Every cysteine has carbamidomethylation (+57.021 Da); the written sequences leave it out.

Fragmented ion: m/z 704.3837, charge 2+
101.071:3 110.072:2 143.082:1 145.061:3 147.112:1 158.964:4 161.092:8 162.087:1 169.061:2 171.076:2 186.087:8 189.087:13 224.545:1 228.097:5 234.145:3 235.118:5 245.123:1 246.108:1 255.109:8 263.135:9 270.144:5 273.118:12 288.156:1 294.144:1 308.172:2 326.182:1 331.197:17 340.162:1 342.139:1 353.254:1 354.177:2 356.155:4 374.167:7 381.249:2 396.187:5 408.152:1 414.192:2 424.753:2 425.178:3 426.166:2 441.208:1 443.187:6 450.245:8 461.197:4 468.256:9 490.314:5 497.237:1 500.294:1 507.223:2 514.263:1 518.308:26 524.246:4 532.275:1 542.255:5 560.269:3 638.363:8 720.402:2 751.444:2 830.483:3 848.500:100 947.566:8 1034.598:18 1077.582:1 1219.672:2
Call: TSGQSVPIGIHPSK
Confidence: firm, 99%
Precursor mass error: +0.8 ppm | Explained intensity: 82% | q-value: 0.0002 | Organism: Verticillium dahliae | Order taken from the database: T1-S2, G9-I10
Fragment ions: immonium Q 101.071; immonium H 110.072; SG internal 145.061; y1+ 147.112; a2+ 161.092; b2-H2O+ 171.076; GQ internal 186.087; b2+ 189.087; b3-H2O+ 228.097; y2+ 234.145; HP internal 235.118; b3+ 246.108; SGQ-H2O internal 255.109; SGQ internal 273.118; GIH internal 308.172; y3+ 331.197; b4-H2O+ 356.155; b4+ 374.167; PIGI internal 381.249; y8++ 424.753; b5-H2O+ 443.187; y4-H2O+ 450.245; b5+ 461.197; y4+ 468.256; PIGIH internal 518.308; a6+ 532.275; b6-H2O+ 542.255; b6+ 560.269; y6+ 638.363; y7+ 751.444; y8-H2O+ 830.483; y8+ 848.500; y9+ 947.566; y10+ 1034.598; y12+ 1219.672

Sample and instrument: Biological source: Verticillium dahliae JR2. Experimental condition: strain: JR2; material: mycelium; medium: simulated xylem medium; time: 2 days; extract: GFP pull-down eluate. The protein sample was treated with trypsin for digestion. Spectrometer: Q Exactive HF. Charge deconvolution was applied to those fragments whose charge was readable.